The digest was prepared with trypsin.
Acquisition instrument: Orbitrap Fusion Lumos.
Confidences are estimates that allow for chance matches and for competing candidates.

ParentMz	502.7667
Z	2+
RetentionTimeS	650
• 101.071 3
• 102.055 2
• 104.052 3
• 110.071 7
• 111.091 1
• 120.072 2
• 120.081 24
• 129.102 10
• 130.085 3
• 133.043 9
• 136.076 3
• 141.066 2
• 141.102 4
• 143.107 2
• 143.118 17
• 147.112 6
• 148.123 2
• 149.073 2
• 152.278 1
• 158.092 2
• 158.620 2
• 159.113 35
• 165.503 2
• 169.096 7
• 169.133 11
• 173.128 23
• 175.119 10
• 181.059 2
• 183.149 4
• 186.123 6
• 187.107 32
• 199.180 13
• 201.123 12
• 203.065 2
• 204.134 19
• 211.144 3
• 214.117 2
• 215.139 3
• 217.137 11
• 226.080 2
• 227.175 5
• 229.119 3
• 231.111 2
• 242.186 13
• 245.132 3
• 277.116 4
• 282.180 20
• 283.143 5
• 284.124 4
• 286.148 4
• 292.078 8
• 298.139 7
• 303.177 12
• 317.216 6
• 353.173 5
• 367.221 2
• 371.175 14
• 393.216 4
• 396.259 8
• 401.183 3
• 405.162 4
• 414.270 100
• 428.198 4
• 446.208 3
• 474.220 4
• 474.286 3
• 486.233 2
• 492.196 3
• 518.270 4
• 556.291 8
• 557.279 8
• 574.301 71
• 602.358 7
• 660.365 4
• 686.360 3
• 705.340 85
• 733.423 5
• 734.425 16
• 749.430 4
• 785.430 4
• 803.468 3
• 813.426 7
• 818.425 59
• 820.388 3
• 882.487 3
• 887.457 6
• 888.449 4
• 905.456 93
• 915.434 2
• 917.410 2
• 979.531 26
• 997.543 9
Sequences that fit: {"VSLMC(+57.02)PLGK": 0.99}
Modified residues: carbamidomethylation on C5; Chemical formula: C43H77N11O12S2; Theoretical neutral mass: 1003.5195 Da; Mass error: -0.6 ppm; Intensity explained: 68%; Backbone bonds with an ion: 8 of 8
What each peak is: 414.270 y4; 905.456 y8; 705.340 y6; 574.301 y5; 818.425 y7; 159.113 a2; 187.107 b2; 173.128 int(SL-CO); 282.180 b3-H2O; 204.134 y2; 371.175 int(C(+57.02)PL); 201.123 int(SL); 217.137 int(LM-CO); 129.102 y1-H2O; 133.043 immonium C(cam); 292.078 int(MC(+57.02)); 557.279 y5-NH3; 396.259 y4-H2O; 169.096 b2-H2O; 147.112 y1; 186.123 y2-H2O; 317.216 y3; 353.173 y6++; 183.149 int(PL-CO); 428.198 int(C(+57.02)PLG); 405.162 int(LMC(+57.02)); 245.132 int(LM); 211.144 int(PL); 130.085 y1-NH3; 104.052 immonium M; 492.196 int(SLMC(+57.02))